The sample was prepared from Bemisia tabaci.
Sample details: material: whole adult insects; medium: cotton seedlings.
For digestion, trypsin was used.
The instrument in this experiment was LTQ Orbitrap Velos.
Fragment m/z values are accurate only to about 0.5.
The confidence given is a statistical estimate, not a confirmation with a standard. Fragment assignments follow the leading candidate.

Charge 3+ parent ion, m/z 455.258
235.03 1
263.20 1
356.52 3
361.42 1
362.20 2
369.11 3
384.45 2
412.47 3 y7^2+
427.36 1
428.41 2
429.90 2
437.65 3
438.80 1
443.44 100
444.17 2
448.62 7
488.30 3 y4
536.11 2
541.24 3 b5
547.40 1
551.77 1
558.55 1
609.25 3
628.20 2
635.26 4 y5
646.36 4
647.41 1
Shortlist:
  KADILSTFNQVK [very likely, 90%]
Modifications: none; Molecular formula: C61H102N16O19; Backbone bonds with an ion: 3 of 11; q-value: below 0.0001; Neutral mass: 1362.752 Da; Order taken from the database: K1-L5, S6-T7, N9-K12